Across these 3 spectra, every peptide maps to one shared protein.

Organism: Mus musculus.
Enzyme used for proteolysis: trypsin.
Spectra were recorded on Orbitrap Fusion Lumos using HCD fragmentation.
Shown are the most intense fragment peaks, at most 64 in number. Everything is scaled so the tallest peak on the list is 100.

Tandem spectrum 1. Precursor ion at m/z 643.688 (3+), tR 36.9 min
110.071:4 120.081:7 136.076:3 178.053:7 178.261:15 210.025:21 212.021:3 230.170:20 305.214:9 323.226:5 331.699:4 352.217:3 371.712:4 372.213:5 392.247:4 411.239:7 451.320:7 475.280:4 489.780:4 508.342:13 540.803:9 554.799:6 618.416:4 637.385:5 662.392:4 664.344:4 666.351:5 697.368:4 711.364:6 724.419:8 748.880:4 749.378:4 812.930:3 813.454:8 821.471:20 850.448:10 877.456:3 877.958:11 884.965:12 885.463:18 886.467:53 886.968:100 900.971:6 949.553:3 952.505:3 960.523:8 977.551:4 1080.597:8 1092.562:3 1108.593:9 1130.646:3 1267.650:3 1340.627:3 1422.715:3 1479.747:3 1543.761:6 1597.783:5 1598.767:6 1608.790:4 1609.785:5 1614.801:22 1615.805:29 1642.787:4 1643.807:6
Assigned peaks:
y1	451.320
y2	508.342
y3	637.385
y4	724.419
y5	821.471
y5++	411.239
y6	952.505
b1	392.247
b3	662.392
b3++	331.699
b6	977.551
b7	1108.593
b7++	554.799
b10++	711.364
b4-NH3++	371.712
b5-NH3	813.454
b6-NH3	960.523
a6	949.553
a7	1080.597
immonium F	120.081
cleaved tag	305.214
Candidate sequences: {"[TMTpro]-SNRPAFMPSEGK[TMTpro]": "very high"}

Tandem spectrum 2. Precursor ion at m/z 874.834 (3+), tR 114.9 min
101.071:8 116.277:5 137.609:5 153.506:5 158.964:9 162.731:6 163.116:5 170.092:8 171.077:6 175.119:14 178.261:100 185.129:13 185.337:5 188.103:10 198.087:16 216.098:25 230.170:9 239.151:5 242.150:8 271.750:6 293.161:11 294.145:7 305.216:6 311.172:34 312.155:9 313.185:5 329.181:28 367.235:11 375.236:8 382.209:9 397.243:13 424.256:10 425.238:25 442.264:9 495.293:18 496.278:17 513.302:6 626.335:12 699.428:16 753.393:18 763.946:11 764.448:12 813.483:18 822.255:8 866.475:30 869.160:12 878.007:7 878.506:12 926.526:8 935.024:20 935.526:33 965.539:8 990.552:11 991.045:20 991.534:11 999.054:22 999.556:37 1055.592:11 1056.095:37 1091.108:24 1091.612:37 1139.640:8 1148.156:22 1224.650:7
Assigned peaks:
y1	175.119
y3	375.236
y6	753.393
y7	866.475
y8	965.539
y9++	699.428
y10++	763.946
y11++	813.483
y12++	878.007
y13++	935.024
y14++	999.054
y15++	1055.592
y16++	1091.108
b2	216.098
b3	329.181
b4	442.264
b5	513.302
y13-NH3++	926.526
y14-NH3++	990.552
b2-H2O	198.087
b3-H2O	311.172
b3-NH3	312.155
b4-H2O	424.256
b4-NH3	425.238
b5-H2O	495.293
b5-NH3	496.278
a1	101.071
a2	188.103
precursor-NH3+++	869.160
internal-LA	185.129
internal-IQ	242.150
internal-AIQ	313.185
cleaved tag	305.216
y10++ isotope	764.448
y12++ isotope	878.506
y13++ isotope	935.526
y14-NH3++ isotope	991.045
y14++ isotope	999.556
y16++ isotope	1091.612
Candidate sequences: {"QSILAIQNEVEK[TMTpro]VIQSYSIR": "very high"}

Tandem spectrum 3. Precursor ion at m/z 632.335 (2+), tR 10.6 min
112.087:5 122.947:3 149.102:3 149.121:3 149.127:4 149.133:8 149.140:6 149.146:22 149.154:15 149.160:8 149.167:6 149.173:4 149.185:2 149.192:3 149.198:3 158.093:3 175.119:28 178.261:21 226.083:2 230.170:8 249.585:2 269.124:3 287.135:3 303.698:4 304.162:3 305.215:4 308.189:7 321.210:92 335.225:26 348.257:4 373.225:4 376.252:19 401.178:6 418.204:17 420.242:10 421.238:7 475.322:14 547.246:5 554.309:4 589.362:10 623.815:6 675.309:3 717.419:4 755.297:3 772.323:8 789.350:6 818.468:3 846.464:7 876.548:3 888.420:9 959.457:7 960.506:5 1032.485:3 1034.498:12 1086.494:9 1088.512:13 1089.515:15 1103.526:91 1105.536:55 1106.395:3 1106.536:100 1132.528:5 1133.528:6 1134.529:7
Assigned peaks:
y1	175.119
y2	304.162
y3	418.204
y4	547.246
y5	675.309
y6	789.350
y7	888.420
b1	376.252
b2	475.322
b3	589.362
b4	717.419
b5	846.464
b6	960.506
y1-NH3	158.093
y2-NH3	287.135
y3-NH3	401.178
y6-NH3	772.323
a1	348.257
a5	818.468
precursor-NH3++	623.815
immonium R-NH3	112.087
cleaved tag	305.215
Candidate sequences: {"[TMTpro]-AVNQENER": "very high"}

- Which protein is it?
  Alpha-actinin-2 (Actn2, Q9JI91).

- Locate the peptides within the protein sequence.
  AVNQENER (274-281), SNRPAFMPSEGK (355-366), QSILAIQNEVEKVIQSYSIR (573-592).

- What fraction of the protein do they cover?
  Covered residues: 40/894 (4%).